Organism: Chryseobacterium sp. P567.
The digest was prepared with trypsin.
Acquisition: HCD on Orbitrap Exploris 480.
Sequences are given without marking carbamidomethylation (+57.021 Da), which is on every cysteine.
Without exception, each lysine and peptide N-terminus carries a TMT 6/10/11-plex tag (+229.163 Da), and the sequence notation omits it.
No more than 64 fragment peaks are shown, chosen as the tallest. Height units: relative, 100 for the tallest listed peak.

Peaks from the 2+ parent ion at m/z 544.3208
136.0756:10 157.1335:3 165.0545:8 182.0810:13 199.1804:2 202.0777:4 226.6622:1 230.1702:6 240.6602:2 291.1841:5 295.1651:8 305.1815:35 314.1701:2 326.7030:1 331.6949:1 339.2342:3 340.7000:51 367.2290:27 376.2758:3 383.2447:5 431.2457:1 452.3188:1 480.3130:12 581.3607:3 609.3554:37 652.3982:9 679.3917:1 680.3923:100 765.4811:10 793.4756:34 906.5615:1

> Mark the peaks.
136.0756 is imm Y; 182.0810 is y1; 230.1702 is intact tag; 295.1651 is y2; 314.1701 is internal-IEA; 331.6949 is b4-H2O^2; 339.2342 is a1; 340.7000 is b4^2; 367.2290 is b1; 452.3188 is a2; 480.3130 is b2; 581.3607 is a3; 609.3554 is b3; 652.3982 is a4; 680.3923 is b4; 765.4811 is a5; 793.4756 is b5; 906.5615 is b6

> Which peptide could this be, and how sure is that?
1. HIEAIIY (99%)